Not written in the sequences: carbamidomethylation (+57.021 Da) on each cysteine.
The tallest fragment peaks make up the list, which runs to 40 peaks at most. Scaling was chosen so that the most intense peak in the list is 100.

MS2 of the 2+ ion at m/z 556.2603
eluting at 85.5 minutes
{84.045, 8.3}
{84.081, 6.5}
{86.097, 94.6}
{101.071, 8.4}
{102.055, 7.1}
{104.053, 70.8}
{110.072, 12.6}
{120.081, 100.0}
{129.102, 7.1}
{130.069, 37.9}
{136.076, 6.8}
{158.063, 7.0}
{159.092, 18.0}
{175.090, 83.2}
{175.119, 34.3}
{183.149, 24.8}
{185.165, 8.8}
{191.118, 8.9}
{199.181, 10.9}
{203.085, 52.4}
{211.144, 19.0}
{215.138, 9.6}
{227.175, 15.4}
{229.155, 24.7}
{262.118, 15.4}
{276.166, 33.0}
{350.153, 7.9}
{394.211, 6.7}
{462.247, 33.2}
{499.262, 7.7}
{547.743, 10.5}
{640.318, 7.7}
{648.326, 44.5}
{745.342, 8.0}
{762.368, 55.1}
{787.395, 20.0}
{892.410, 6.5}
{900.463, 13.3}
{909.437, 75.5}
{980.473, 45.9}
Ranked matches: {"MAFNWWTR": "near certain, 99%"}
Chemical formula: C53H70N14O11S
Monoisotopic mass: 1110.5069 Da
Error: -0.8 ppm
Explained intensity: 65%
Observed mass: 1110.506 Da
Residues the ladder does not order: none
Ions assigned:
y1: 175.12
y2: 276.17
y3: 462.25
y4: 648.33
y5: 762.37
y6: 909.44
y7: 980.47
b2: 203.09
b3: 350.15
y5-NH3: 745.34
y6-NH3: 892.41
a2: 175.09
precursor-NH3²⁺: 547.74
internal FN: 262.12
imm. M: 104.05
imm. F: 120.08
imm. W: 159.09

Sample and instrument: Material from Methylocystis hydrogenophila was analysed. Sample details: strain: SC2; material: cells. The protease here was trypsin. MS instrument: Q Exactive.